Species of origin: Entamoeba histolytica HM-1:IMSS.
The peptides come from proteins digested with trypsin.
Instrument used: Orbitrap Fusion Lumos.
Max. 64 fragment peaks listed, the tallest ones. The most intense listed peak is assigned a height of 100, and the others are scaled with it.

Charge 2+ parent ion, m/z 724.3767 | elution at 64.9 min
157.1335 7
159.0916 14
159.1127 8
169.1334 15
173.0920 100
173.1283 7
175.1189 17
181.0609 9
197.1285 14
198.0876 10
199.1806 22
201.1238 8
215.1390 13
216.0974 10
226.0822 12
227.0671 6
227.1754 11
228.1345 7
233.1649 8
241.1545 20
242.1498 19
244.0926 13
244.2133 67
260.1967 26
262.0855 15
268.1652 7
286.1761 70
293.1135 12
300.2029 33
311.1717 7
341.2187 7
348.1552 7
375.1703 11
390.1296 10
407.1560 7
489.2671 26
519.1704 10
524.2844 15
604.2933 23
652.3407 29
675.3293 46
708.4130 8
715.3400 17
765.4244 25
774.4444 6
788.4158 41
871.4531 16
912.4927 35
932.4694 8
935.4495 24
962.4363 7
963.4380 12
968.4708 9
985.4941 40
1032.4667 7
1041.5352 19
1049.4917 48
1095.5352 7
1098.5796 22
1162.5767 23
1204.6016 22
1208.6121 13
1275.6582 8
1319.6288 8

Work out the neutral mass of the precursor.
That works out to 1446.739 Da: (m/z − 1.00728) × 2.

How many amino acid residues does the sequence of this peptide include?
13 residues in total.

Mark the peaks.
y2+ (260.1967); y4+ (489.2671); y5+ (604.2933); y6+ (675.3293); y7+ (788.4158); y8+ (935.4495); y9+ (1049.4917); y10+ (1162.5767); y11+ (1275.6582); b2+ (173.0920); b3+ (286.1761); y8-CH4SO+ (871.4531); y9-CH4SO+ (985.4941); y9-NH3+ (1032.4667); y10-CH4SO+ (1098.5796); b3-H2O+ (268.1652); internal-LLN (341.2187); internal-LNM(+15.99) (375.1703)

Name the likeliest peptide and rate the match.
TALLNM(+15.99)LADNDLK (confidence 0.99)